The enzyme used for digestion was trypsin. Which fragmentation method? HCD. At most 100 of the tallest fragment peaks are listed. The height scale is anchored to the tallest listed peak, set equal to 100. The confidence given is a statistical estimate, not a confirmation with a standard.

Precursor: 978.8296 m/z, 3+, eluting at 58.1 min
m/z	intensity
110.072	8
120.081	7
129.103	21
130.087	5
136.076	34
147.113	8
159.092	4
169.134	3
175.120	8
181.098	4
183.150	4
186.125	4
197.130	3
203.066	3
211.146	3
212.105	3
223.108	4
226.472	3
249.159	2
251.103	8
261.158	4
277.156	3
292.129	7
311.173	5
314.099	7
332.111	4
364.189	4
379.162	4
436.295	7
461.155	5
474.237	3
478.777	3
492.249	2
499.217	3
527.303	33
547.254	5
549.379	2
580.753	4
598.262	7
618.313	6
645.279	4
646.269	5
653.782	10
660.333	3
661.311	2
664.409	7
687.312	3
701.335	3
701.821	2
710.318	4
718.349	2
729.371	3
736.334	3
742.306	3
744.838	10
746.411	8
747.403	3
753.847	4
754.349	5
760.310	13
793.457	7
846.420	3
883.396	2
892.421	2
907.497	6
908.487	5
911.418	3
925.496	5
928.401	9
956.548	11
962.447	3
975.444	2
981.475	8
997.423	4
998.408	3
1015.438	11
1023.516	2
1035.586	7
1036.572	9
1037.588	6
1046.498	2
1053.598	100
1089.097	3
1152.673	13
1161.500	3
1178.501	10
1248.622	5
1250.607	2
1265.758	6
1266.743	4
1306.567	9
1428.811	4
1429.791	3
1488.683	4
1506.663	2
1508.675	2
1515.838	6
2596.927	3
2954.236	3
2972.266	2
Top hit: DSEEGKNPASYQISYLVPPIKLDENK
Confidence: 0.99
Monoisotopic mass: 2933.4658 Da
Share of listed intensity explained: 78%
Bond coverage: 19 of 25
Residues the ladder does not order: D1-S2, G5-K6, P8-A9, P19-I20, L22-E24
Marked peaks: y9 (1053.598) | Imm-Y (136.076) | y9 2+ (527.303) | y1-H2O (129.103) | b7 (760.310) | y10 (1152.673) | b10 (1015.438) | y8 (956.548) | b12 2+ (653.782) | b11 (1178.501) | b14-H2O 2+ (744.838) | y9-NH3 (1036.572) | b12 (1306.567) | b9 (928.401) | y6 (746.411) | y1 (147.113) | internal SY (251.103) | b18-NH3 2+ (981.475) | internal PPIKLD (664.409) | internal YQ (292.129) | y9-H2O (1035.586) | b3-H2O (314.099) | internal PPIK (436.295) | y5 (618.313) | y13 (1515.838) | y11 (1265.758) | b6 (646.269) | b14 2+ 13C (754.349) | b4 (461.155) | internal PASYQ (547.254) | y1-NH3 (130.087) | y2 (261.158) | b12-NH3 2+ (645.279) | internal ISY (364.189) | internal GK (186.125) | internal PI-CO (183.150) | internal SYQ (379.162) | y12 (1428.811) | b11-H2O 2+ (580.753) | b14 2+ (753.847) | b13 2+ (710.318) | internal SY-CO (223.108) | b3 (332.111) | b10-H2O (997.423) | b14-H2O (1488.683) | b10-H2O 2+ (499.217) | internal VP (197.130) | y6-NH3 (729.371) | internal PI (211.146) | internal PASYQI (660.333) | y8 2+ (478.777) | b2 (203.066) | internal YL (277.156) | b7-H2O (742.306) | b10-NH3 (998.408) | internal NP (212.105) | internal VP-CO (169.134) | internal YL-CO (249.159) | b13-NH3 2+ (701.821) | internal PPIKL (549.379) | internal SYQI (492.249) | b14 (1506.663) | b16-NH3 2+ (883.396)